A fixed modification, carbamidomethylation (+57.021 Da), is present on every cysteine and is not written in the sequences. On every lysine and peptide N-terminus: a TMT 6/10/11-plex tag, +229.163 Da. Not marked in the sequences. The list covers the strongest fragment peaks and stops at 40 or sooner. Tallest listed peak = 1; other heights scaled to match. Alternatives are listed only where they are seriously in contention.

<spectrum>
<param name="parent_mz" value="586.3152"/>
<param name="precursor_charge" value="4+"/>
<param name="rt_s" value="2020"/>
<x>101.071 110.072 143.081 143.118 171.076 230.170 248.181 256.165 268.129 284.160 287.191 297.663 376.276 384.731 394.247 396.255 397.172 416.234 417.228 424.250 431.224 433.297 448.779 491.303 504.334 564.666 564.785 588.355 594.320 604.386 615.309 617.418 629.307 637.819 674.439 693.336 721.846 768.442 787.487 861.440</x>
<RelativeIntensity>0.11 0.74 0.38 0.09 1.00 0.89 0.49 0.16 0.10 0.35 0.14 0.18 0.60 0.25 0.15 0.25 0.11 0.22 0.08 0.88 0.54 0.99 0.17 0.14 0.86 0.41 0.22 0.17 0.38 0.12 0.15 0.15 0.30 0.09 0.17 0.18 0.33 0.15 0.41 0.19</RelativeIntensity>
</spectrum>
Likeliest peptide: GHP(+15.99)GPP(+15.99)GPP(+15.99)GEQGLP(+15.99)GLAGK (confidence 0.65)
Observed mass: 2341.232 Da
Assigned peaks: {"171.076": "int(P(+15.99)G)", "433.297": "y2", "230.170": "whole tag", "424.250": "b2", "504.334": "y3", "110.072": "imm. H", "376.276": "y1", "431.224": "b7 2+", "787.487": "y6", "594.320": "b4", "143.081": "int(P(+15.99)G-CO)", "284.160": "int(GLP(+15.99))", "721.846": "b13 2+", "629.307": "b11 2+", "396.255": "a2", "564.785": "b10 2+", "861.440": "b7", "297.663": "b4 2+", "693.336": "b12 2+", "674.439": "y5", "617.418": "y4", "394.247": "y6 2+", "287.191": "b1", "397.172": "int(PP(+15.99)GE)", "101.071": "imm. Q", "268.129": "int(P(+15.99)GP)"}

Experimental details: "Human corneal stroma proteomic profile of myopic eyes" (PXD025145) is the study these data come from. Species of origin: Homo sapiens. Digest: trypsin. Acquisition details: instrument Q Exactive, fragmentation HCD.